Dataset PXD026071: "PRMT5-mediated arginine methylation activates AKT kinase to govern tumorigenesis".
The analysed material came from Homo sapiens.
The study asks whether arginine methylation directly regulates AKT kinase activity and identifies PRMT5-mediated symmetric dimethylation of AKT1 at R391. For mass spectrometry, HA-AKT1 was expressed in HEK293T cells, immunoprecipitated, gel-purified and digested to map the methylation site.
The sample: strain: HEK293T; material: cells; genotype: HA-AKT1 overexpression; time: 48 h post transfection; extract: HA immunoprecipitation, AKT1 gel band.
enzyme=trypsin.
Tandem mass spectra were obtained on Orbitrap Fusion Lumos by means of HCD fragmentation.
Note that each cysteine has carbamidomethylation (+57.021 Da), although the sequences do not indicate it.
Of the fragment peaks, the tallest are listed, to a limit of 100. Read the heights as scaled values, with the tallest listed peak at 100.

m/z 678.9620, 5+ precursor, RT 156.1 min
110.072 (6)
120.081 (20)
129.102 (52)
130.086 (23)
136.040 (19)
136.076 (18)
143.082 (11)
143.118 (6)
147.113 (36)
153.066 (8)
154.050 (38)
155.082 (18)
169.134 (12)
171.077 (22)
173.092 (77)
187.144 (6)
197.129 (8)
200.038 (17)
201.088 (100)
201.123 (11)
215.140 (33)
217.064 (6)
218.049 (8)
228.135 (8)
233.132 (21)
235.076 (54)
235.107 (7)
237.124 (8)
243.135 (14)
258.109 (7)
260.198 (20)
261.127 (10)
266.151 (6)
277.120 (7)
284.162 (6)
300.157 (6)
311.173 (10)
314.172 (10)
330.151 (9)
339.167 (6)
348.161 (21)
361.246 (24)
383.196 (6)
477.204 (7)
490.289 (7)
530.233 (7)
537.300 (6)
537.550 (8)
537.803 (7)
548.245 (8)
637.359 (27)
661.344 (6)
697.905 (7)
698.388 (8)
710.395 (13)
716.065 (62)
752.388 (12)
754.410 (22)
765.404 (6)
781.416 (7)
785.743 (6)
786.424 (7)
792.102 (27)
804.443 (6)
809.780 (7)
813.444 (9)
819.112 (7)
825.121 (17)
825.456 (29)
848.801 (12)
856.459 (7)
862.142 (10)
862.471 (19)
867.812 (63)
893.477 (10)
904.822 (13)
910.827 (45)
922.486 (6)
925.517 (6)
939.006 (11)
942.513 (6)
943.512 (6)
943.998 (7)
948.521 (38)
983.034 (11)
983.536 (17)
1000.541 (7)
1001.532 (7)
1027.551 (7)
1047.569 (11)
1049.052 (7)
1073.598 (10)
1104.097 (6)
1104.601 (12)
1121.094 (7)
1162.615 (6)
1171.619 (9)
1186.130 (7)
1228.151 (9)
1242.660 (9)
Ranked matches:
* AEISM(ox)LEGAVLDIRYGVSRIAYSKDFETLK [firm, 99%]
Modifications: oxidation on M5
Molecular formula: C151H244N38O48S
Monoisotopic mass: 3389.7541 Da
Mass error: +5.8 ppm
Backbone bonds with an ion: 17 of 29
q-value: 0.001
From protein: Glutathione S-transferase class-mu 26 kDa isozyme (P08515)
Position in protein: 90-119
Precursor neutral mass: 3389.774 Da
Ion assignments: 120.08: imm(F), 129.10: y1-H2O, 130.09: y1-NH3, 136.08: imm(Y), 147.11: y1, 173.09: a2, 187.14: internal TL-CO, 197.13: internal TL-H2O, 201.09: b2, 201.12: internal IS, 215.14: internal TL, 217.06: internal SM(ox)-H2O, 228.14: internal GAV, 233.13: internal M(ox)L-CO, 235.08: internal SM(ox), 235.11: internal AY, 243.14: internal EI, 258.11: internal EGA, 260.20: y2, 261.13: internal M(ox)L, 277.12: internal FE, 300.16: internal LEG, 314.17: b3, 330.15: internal ISM(ox)-H2O, 348.16: internal ISM(ox), 361.25: y3, 383.20: b4-H2O, 477.20: internal EISM(ox), 490.29: y4, 530.23: b5-H2O, 548.25: b5, 637.36: y5, 716.07: y18+++, 752.39: y6, 754.41: b21+++, 792.10: y20+++, 825.12: y21+++, 825.46: y21+++ isotope, 848.80: y22+++, 862.47: y7-H2O, 867.81: y23+++, 910.83: y24+++, 939.01: y16++, 948.52: y25+++, 1073.60: y18++